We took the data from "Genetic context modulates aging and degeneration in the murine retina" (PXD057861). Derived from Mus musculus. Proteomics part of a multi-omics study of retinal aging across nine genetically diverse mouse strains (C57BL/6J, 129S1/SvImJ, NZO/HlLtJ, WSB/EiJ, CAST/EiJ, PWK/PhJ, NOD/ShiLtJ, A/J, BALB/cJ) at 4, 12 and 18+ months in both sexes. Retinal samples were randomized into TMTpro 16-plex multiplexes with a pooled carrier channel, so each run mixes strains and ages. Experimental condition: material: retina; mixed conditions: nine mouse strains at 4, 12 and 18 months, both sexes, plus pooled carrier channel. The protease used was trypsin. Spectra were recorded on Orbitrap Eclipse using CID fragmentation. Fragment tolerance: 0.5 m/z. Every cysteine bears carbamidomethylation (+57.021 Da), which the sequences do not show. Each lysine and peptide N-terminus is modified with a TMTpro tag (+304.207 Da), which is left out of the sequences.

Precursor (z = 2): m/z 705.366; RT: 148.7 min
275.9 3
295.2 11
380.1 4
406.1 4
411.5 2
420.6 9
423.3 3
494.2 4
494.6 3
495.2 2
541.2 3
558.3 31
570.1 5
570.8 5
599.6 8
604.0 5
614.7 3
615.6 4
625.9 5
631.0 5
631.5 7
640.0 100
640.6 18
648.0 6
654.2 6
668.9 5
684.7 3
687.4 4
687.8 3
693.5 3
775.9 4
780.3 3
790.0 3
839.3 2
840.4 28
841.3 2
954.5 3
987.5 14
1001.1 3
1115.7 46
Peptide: DFSSVFQYL (0.99)
Modifications: only the fixed ones
Bonds covered: 4 of 8
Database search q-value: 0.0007
Protein: 3-hydroxyisobutyrate dehydrogenase, mitochondrial (Hibadh, Q99L13)
Protein positions: 321-329
Measured neutral mass: 1408.717 Da
Residues whose order the peaks leave open: D1-S3, S4-V5, Y8-L9
Annotation: 295.2 [y2]; 423.3 [y3]; 570.1 [y4]; 654.2 [b3]; 840.4 [b5]; 987.5 [b6]; 1115.7 [b7]; 841.3 [b5 isotope]